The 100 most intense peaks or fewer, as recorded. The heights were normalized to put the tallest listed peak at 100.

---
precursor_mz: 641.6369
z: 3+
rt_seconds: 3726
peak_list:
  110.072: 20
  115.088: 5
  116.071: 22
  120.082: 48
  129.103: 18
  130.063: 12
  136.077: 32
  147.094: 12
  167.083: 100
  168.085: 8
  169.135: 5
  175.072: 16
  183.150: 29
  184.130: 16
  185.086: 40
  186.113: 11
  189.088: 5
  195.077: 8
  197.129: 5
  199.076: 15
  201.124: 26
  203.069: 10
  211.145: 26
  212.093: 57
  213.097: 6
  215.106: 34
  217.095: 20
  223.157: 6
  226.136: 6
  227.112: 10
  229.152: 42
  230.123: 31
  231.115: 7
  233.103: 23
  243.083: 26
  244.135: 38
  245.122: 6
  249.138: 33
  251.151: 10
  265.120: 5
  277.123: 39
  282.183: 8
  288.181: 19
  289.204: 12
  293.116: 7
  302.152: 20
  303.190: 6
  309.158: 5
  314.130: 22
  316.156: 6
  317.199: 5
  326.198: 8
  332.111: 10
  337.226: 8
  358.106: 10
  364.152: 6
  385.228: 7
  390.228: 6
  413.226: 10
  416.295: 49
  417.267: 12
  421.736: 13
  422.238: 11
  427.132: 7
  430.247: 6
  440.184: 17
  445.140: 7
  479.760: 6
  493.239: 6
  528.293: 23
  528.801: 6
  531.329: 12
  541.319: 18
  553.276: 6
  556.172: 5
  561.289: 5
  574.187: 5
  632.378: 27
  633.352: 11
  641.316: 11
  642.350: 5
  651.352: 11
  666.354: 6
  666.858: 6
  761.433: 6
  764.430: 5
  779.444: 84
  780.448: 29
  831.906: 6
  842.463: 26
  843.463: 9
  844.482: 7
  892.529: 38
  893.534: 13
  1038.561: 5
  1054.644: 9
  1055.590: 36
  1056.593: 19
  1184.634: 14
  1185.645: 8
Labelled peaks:
m/z 416.295: y3 +LRK
m/z 531.329: y4 +D
m/z 632.378: y5 +T
m/z 779.444: y6 +F
m/z 390.228: y6^2
m/z 892.529: y7 +L
m/z 1055.590: y8 +Y
m/z 528.293: y8^2
m/z 1184.634: y9 +E
m/z 666.354: y10^2 +F
m/z 831.906: y13^2 +DSE
m/z 129.103: y1-H2O
m/z 761.433: y6-H2O
m/z 1038.561: y8-NH3
m/z 243.083: b2-H2O
m/z 358.106: b3-H2O
m/z 445.140: b4-H2O
m/z 574.187: b5-H2O
m/z 332.111: internal-DSE
m/z 364.152: internal-SEF
m/z 440.184: internal-FEY
m/z 120.082: imm F
m/z 136.077: imm Y
m/z 666.858: y10^2 iso1
m/z 780.448: y6 iso1
m/z 893.534: y7 iso1
m/z 1056.593: y8 iso1
m/z 1185.645: y9 iso1
Putative IDs:
  EMDSEFEYLFTDLRK (prob. 99%)
Modified residues: none | Formula: C86H127N19O29S | Theoretical neutral mass: 1921.8768 Da | Mass error: +6.3 ppm | Intensity explained: 34% | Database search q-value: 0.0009 | Organism: Escherichia coli | Order not shown by the fragments: E1-M2, D3-E5, L13-K15

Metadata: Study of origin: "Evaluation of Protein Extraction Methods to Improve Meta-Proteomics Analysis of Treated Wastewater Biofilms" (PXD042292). The study compares protein extraction methods for metaproteomics of reclaimed water biofilms. Six methods (B-PER, RIPA, PreOmics, SDS, AllPrep, Urea) were tested on a mixed culture of four bacteria, and the best four were then applied to non-chlorinated and chlorinated treated wastewater effluent biofilms. The proteins underwent trypsin digestion. Instrument | Q Exactive HF.